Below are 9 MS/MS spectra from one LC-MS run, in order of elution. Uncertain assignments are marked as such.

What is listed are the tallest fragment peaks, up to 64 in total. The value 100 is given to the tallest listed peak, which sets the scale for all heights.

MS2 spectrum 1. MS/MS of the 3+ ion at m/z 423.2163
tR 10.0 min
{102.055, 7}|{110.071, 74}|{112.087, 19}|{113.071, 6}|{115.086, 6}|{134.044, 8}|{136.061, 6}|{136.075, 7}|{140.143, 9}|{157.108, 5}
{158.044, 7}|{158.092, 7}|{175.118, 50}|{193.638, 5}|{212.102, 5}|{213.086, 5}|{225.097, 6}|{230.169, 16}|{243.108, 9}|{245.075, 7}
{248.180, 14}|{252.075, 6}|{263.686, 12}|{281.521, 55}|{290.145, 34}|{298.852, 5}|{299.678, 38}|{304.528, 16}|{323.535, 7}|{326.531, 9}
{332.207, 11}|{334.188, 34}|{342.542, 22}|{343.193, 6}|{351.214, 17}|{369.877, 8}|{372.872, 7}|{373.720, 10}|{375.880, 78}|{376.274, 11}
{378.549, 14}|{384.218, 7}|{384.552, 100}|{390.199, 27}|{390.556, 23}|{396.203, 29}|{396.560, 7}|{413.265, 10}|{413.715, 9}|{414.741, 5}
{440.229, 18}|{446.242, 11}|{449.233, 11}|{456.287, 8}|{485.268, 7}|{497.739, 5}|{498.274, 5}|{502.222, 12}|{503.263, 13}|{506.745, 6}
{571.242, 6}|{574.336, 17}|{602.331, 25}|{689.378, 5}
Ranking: no reliable match

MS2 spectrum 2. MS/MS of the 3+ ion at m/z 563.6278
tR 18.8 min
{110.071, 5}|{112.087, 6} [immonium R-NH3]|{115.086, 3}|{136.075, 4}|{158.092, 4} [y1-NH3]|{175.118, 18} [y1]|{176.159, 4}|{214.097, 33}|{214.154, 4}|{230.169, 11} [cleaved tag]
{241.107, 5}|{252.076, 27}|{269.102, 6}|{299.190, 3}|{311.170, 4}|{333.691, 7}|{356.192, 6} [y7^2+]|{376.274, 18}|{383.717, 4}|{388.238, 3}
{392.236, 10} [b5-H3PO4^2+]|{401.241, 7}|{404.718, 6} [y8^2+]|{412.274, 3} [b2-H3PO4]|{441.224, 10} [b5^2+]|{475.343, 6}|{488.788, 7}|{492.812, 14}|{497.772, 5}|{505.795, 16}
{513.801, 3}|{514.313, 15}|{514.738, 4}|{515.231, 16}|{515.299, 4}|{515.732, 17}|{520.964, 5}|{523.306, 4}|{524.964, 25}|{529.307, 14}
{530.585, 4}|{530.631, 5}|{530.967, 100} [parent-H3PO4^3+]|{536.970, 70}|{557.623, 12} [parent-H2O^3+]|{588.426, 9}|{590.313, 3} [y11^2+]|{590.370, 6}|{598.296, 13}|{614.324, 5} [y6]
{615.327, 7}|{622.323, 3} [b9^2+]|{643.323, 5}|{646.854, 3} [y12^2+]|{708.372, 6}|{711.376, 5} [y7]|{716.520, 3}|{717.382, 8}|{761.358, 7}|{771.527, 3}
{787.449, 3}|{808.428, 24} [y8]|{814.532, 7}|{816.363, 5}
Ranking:
1. [TMT6plex]-S[Phospho]ISQRPPPAPSSR (prob. 85%)
Modifications: a TMT 6/10/11-plex tag on the N-terminus and phosphorylation on S1
Monoisotopic mass: 1687.8610 Da
Explained intensity: 34%
Bonds covered: 7 of 12

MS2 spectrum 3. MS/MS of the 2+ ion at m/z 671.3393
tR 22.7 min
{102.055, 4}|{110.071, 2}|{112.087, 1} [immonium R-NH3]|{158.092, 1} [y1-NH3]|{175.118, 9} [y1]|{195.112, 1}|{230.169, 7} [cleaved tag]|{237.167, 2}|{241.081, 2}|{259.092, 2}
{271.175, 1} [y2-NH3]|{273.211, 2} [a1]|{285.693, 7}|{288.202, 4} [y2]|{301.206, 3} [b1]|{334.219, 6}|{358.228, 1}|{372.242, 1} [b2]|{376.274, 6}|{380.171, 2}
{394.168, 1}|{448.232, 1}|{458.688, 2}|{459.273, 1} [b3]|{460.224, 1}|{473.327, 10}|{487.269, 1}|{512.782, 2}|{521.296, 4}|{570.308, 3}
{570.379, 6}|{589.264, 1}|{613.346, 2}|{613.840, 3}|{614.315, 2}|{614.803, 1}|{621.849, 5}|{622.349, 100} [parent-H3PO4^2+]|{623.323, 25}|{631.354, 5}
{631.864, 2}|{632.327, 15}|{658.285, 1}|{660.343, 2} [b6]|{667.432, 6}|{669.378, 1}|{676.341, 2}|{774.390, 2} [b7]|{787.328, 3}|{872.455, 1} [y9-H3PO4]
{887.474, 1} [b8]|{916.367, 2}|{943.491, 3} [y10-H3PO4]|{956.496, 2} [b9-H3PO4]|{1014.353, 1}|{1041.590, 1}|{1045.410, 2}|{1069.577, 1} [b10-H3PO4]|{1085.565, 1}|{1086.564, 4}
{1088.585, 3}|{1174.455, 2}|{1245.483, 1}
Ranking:
1. [TMT6plex]-AASSGGNLS[Phospho]IR (prob. 95%)
Modifications: a TMT 6/10/11-plex tag on the N-terminus and phosphorylation on S9
Monoisotopic mass: 1340.6652 Da
Explained intensity: 47%
Bonds covered: 8 of 10
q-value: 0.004
Organism: Danio rerio

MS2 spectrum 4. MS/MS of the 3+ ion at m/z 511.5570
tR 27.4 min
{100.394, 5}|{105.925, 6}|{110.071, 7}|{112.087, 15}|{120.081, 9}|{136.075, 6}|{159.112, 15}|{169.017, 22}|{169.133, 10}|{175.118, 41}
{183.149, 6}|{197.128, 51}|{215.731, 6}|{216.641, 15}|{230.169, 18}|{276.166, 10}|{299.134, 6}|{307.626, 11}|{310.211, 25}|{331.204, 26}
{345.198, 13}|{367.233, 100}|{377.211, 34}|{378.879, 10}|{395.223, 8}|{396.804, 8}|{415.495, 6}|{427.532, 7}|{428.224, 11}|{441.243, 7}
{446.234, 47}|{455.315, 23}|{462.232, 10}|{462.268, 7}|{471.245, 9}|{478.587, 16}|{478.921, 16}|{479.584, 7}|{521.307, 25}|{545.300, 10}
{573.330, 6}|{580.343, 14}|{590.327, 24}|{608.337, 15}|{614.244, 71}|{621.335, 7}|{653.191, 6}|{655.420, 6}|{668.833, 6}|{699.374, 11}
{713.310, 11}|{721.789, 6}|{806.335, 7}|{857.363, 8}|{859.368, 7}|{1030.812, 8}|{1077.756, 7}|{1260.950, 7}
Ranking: no reliable match

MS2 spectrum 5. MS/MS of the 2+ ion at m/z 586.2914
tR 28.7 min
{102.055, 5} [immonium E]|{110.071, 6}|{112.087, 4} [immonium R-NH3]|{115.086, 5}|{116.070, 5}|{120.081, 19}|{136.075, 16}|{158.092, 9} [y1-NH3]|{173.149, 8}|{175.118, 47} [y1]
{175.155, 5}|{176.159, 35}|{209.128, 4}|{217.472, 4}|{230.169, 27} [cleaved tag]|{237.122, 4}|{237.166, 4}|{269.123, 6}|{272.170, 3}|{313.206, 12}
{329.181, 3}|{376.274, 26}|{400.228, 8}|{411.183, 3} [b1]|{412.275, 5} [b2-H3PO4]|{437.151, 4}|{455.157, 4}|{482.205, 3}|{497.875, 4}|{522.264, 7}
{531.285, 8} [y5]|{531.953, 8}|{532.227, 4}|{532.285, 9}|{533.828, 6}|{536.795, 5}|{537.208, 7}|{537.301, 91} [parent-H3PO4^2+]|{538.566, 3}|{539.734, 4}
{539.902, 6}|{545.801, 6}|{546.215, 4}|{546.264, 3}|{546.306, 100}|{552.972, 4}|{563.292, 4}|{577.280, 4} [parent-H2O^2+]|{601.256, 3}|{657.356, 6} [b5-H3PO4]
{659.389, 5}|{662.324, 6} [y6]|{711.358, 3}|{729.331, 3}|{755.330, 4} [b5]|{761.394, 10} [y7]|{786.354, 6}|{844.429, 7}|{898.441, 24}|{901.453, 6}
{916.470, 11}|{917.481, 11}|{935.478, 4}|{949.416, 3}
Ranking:
1. [TMT6plex]-T[Phospho]VMGGLER (prob. 85%)
Modifications: a TMT 6/10/11-plex tag on the N-terminus and phosphorylation on T1
Monoisotopic mass: 1170.5671 Da
Explained intensity: 34%
Bonds covered: 5 of 7
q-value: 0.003

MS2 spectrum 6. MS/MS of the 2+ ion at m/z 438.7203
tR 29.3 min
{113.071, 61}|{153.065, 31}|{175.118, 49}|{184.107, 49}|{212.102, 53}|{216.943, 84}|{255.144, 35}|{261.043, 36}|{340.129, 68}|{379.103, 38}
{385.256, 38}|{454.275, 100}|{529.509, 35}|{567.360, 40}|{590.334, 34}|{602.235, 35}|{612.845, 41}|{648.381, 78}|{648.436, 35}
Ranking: none found

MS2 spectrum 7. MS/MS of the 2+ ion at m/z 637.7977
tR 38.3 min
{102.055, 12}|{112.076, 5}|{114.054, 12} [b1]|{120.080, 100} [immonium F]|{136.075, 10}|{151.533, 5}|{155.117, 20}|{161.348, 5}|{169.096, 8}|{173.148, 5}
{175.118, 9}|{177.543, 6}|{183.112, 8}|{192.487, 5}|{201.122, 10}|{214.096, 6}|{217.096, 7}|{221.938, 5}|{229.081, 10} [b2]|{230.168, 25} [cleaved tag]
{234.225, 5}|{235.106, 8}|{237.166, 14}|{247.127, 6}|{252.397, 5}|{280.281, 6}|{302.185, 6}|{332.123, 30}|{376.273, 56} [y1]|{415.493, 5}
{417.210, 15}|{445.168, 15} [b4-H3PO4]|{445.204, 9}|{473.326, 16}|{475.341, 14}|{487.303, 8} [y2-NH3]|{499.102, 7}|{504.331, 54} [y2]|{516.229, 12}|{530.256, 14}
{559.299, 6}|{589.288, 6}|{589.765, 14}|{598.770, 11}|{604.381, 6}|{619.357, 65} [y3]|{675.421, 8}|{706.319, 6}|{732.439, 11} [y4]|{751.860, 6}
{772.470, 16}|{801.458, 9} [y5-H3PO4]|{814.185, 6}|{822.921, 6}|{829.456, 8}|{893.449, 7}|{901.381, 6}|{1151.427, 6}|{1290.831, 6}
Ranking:
1. [Acetyl]-ADFS[Phospho]IDQK[TMT6plex] (prob. 95%)
Modifications: acetylation on the N-terminus, phosphorylation on S4 and a TMT 6/10/11-plex tag on K8
Monoisotopic mass: 1273.5794 Da
Explained intensity: 46%
Bonds covered: 6 of 7
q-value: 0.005
Organism: Danio rerio

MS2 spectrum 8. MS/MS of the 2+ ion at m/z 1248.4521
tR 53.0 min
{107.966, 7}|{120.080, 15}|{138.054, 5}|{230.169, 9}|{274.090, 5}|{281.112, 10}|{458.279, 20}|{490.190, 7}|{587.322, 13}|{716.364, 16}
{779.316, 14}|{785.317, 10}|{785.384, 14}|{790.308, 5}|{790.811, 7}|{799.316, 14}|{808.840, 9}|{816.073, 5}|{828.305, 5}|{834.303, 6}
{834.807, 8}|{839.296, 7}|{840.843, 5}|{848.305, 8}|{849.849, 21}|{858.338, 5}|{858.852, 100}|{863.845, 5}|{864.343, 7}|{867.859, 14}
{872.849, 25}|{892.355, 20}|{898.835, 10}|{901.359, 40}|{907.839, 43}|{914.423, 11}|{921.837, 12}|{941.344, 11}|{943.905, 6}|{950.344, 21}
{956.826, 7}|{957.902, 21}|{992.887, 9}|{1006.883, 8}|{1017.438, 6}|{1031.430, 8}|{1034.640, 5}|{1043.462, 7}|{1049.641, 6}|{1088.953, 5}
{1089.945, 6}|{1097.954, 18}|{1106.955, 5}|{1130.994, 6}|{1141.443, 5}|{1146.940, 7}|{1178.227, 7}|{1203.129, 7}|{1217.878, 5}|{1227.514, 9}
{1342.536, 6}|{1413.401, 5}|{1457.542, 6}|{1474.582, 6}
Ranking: no reliable match

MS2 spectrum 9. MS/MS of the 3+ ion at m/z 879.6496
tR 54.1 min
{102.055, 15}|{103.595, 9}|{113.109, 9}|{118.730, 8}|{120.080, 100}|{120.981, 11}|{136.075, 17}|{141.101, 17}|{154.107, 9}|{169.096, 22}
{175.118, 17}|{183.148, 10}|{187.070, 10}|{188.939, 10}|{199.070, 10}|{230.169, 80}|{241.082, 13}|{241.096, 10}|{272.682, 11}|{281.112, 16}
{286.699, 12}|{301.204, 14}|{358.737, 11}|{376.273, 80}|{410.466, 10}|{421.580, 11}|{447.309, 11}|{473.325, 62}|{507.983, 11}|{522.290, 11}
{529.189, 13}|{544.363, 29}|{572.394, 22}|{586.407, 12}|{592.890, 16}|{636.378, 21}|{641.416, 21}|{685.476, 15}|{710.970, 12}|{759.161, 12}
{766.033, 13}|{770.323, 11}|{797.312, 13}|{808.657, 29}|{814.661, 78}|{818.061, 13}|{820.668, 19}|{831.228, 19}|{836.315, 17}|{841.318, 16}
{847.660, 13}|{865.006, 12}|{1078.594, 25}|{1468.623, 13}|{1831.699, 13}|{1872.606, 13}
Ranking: no confident match

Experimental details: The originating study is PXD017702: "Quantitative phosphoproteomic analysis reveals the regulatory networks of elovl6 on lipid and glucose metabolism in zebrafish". Species sampled: Danio rerio. Sample conditions: material: liver; extract: IMAC phosphopeptide enrichment; tmt mix: wild type and elovl6 knockout livers. Digestion was done with trypsin. Instrument used: Q Exactive Plus. Fragmentation used: HCD.